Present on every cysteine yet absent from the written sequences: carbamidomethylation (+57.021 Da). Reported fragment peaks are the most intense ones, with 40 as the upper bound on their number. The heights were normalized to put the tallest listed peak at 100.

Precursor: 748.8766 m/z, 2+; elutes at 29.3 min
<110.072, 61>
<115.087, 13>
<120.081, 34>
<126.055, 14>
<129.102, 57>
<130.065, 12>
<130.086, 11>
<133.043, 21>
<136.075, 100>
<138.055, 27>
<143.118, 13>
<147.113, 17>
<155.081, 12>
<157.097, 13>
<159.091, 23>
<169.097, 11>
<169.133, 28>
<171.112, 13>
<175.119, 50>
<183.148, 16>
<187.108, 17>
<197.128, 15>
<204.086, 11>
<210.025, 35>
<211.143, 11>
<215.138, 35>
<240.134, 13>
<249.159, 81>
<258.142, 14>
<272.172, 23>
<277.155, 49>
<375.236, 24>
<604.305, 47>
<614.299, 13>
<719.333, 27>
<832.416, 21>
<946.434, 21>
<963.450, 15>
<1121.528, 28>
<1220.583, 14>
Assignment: LYVGTMLDGGDLSR
Match probability: 99%
PTMs: none; Molecular formula: C64H105N17O22S; Monoisotopic mass: 1495.7341 Da; Intensity explained: 52%; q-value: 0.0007; Protein: Uromodulin (UMOD, P07911); Organism: Homo sapiens; Measured neutral mass: 1495.739 Da; Peptide ends: one end was not made by the enzyme
Marked peaks:
<110.072, 61> = unknown
<115.087, 13> = unknown
<120.081, 34> = unknown
<126.055, 14> = unknown
<129.102, 57> = internal VG-CO
<130.065, 12> = unknown
<130.086, 11> = unknown
<133.043, 21> = unknown
<136.075, 100> = imm. Y
<138.055, 27> = unknown
<143.118, 13> = unknown
<147.113, 17> = unknown
<155.081, 12> = unknown
<157.097, 13> = internal VG
<159.091, 23> = unknown
<169.097, 11> = unknown
<169.133, 28> = unknown
<171.112, 13> = unknown
<175.119, 50> = y_1
<183.148, 16> = unknown
<187.108, 17> = unknown
<197.128, 15> = unknown
<204.086, 11> = unknown
<210.025, 35> = unknown
<211.143, 11> = unknown
<215.138, 35> = unknown
<240.134, 13> = unknown
<249.159, 81> = a_2
<258.142, 14> = unknown
<272.172, 23> = unknown
<277.155, 49> = b_2
<375.236, 24> = y_3
<604.305, 47> = y_6
<614.299, 13> = unknown
<719.333, 27> = y_7
<832.416, 21> = y_8
<946.434, 21> = y_9-NH3
<963.450, 15> = y_9
<1121.528, 28> = y_11
<1220.583, 14> = y_12

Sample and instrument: The sample was sourced from Homo sapiens. Proteins were subjected to digestion with trypsin. Run on Q Exactive, fragmented with HCD.